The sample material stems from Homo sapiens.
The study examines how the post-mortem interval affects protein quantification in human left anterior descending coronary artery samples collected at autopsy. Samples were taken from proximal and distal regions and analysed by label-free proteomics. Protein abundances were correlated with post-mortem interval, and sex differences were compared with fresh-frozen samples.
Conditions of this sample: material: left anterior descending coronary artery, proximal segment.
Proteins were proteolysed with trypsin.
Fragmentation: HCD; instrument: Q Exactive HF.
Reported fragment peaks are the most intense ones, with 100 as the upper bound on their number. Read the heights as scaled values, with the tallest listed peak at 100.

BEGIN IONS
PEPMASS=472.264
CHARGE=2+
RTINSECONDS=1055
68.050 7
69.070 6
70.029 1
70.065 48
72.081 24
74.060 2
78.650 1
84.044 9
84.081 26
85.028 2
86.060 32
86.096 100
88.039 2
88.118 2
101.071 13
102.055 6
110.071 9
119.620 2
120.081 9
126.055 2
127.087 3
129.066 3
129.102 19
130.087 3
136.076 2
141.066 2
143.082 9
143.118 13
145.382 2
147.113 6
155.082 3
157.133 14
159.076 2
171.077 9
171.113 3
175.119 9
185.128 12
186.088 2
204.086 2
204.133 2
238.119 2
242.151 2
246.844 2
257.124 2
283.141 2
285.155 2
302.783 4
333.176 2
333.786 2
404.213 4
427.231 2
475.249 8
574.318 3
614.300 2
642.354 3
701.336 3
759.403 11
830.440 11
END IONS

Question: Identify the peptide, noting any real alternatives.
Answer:
1. IAGQVAAAN[Deamidated]K, 98%

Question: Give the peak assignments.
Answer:
  72.081 imm. V
  84.044 imm. Q-NH3
  84.081 imm. K-NH3
  86.096 imm. L/I
  101.071 imm. Q
  129.066 internal AG
  129.102 y1-H2O
  130.087 y1-NH3
  143.082 internal AA
  143.118 internal VA-CO
  147.113 y1
  157.133 a2
  171.113 internal VA
  185.128 b2
  186.088 internal GQ
  242.151 b3
  257.124 internal AGQ
  285.155 internal GQV
  333.176 y3
  404.213 y4
  475.249 y5
  574.318 y6
  759.403 y8
  830.440 y9

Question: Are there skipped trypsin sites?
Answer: No, none.